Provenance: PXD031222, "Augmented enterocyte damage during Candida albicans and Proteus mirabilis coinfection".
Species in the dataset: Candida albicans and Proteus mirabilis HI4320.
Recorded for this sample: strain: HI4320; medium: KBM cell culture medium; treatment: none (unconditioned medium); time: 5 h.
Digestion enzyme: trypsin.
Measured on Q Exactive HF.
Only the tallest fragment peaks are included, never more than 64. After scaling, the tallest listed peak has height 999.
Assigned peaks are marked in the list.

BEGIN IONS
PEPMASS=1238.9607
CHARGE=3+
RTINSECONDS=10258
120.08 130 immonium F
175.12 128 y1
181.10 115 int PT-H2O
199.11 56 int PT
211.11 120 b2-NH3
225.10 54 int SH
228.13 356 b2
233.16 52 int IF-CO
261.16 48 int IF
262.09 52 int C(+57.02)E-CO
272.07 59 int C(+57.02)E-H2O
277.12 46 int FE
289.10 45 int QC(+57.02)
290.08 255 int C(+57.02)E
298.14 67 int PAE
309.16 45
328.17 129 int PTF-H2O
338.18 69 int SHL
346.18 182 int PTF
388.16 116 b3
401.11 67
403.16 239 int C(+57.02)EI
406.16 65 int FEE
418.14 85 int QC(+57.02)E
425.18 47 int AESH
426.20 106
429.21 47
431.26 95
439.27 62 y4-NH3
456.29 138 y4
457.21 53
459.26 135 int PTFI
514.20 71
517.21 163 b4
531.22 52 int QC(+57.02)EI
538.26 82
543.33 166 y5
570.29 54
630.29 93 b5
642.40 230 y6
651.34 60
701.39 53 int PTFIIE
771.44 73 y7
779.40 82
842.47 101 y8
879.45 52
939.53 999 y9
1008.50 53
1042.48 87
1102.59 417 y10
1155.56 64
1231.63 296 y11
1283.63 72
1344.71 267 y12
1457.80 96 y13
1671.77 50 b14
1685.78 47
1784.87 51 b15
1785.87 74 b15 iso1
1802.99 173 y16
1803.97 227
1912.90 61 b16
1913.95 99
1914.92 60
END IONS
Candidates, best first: {"VQC(+57.02)EIFEEVAESHLIQPTFIIEYPAEVSPLAR": "99%"}
Monoisotopic mass: 3713.8651 Da | Explained intensity: 80% | Cleavages seen: 18 of 31 | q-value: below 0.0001 | Protein: Lysine--tRNA ligase (lysS, B4F0M6) | Location: 370-401 | Species: Proteus mirabilis | Neutral mass: 3713.860 Da